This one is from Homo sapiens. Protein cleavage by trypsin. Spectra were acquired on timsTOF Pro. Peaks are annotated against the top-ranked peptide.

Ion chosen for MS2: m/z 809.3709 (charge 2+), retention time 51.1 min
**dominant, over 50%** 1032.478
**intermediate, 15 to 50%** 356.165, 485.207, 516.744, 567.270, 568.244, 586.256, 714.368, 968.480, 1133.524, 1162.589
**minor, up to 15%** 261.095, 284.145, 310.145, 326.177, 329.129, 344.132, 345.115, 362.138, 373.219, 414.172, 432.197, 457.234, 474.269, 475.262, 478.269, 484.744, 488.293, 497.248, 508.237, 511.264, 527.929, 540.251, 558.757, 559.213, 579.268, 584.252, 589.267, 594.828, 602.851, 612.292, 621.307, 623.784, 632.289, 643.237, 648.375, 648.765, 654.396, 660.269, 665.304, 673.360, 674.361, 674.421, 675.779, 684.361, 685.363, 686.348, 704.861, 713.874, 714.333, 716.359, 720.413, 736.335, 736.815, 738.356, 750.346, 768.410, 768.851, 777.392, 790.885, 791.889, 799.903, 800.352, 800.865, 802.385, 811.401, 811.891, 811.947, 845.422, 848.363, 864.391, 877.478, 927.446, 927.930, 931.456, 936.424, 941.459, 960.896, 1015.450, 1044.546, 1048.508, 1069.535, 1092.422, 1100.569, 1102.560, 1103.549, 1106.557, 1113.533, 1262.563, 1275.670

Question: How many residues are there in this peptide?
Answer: Its length is 14 residues.

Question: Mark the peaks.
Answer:
344.13	MET-H2O internal
356.17	b3
362.14	MET internal
373.22	y3
474.27	y4
484.74	y9-CH4SO++
485.21	b4
508.24	y9-NH3++
516.74	y9++
558.76	y10-NH3++
567.27	y10++
568.24	b5-H2O
586.26	b5
621.31	y5
660.27	PANEM[Oxidation]T internal
665.30	b6-H2O
686.35	y6-CH4SO
736.34	b7-H2O
750.35	y6
800.35	precursor-H2O++
800.87	precursor-NH3++
864.39	y7
968.48	y9-CH4SO
1015.45	y9-NH3
1032.48	y9
1069.54	y10-CH4SO
1133.52	y10
1262.56	y11

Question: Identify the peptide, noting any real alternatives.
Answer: [Gln->pyro-Glu]-QLMETPANEM[Oxidation]TPTR
P(correct): 0.99